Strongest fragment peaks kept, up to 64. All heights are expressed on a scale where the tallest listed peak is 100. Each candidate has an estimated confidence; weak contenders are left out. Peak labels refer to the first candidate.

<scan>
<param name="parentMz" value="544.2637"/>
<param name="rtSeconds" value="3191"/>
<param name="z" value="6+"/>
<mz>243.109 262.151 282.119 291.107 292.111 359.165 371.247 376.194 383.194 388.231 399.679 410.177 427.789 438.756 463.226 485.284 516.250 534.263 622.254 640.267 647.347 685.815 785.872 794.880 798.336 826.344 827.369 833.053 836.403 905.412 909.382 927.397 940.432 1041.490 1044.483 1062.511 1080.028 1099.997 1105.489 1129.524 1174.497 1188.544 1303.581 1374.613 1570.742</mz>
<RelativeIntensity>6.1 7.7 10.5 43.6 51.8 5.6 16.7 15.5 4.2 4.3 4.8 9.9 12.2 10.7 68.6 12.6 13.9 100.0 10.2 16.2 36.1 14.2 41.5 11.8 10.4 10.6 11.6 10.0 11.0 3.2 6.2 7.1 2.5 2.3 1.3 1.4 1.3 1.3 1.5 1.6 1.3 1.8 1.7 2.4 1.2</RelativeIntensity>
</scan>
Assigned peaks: 262.15 = y2 +SR; 376.19 = y3 +N; 463.23 = y4 +S; 534.26 = y5 +A; 647.35 = y6 +L; 282.12 = b3 +SGH; 410.18 = b4 +Q; 640.27 = b6 +ET; 826.34 = b7 +W; 927.40 = b8 +T; 359.17 = y3-NH3; 516.25 = y5-H2O; 622.25 = b6-H2O; 909.38 = b8-H2O; 383.19 = internal PVAD
Top candidate: SGHQETWTPVADFTHHSHTASLSVLASNSR [90%]
Mods: none | Theoretical neutral mass: 3259.5395 Da | Intensity explained: 52% | Bond coverage: 10 of 29 | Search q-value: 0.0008 | Protein: p21-activated protein kinase-interacting protein 1 (Pak1ip1, Q9DCE5) | Stretches of unproven order: S1-H3, E5-T6, P9-V24, S29-R30

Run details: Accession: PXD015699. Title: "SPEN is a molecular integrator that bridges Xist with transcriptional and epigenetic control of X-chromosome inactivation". Taxon: Mus musculus. Digested with trypsin. Peptides were fragmented with HCD and the spectra were recorded on Q Exactive HF-X.